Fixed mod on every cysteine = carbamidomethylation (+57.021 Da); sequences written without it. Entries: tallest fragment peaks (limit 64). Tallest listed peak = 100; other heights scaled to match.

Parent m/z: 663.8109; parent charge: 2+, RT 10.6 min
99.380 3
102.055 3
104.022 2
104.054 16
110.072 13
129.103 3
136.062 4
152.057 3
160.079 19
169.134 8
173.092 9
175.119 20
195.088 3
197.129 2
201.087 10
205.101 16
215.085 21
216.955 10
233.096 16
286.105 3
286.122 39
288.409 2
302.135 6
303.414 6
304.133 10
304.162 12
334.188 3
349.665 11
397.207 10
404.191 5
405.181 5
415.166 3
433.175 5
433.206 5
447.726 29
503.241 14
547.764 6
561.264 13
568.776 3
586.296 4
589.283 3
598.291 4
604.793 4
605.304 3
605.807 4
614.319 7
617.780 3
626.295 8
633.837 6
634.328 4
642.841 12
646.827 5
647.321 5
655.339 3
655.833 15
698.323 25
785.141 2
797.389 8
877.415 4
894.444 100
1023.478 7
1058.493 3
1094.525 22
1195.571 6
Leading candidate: MTAEPVHQEER [very strong]
Modifications: none; Chemical formula: C54H87N17O20S; Calculated mass: 1325.6034 Da; Precursor mass error: +2.9 ppm; Bond coverage: 10 of 10; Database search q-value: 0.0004; Precursor neutral mass: 1325.607 Da; Stretches of unproven order: none
Peaks accounted for: 102.055 imm(E) | 104.054 imm(M) | 110.072 imm(H) | 169.134 internal PV-CO | 173.092 internal TA | 175.119 y1 | 197.129 internal PV | 201.087 internal AE | 205.101 a2 | 215.085 b2-H2O | 233.096 b2 | 286.122 b3-H2O | 302.135 internal TAE | 304.133 b3 | 304.162 y2 | 334.188 internal PVH | 349.665 y5++ | 397.207 internal AEPV | 405.181 a4 | 415.166 b4-H2O | 433.175 b4 | 433.206 y3 | 447.726 y7++ | 503.241 y8-H2O++ | 547.764 y9++ | 561.264 y4 | 589.283 y10-H2O++ | 598.291 y10++ | 698.323 y5 | 797.389 y6 | 877.415 y7-NH3 | 894.444 y7 | 1023.478 y8 | 1094.525 y9 | 1195.571 y10

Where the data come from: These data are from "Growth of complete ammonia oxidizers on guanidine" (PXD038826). The material is from Candidatus Nitrospira inopinata. Digestion of the proteins employed trypsin. Note that the data were acquired on Q Exactive HF with HCD fragmentation.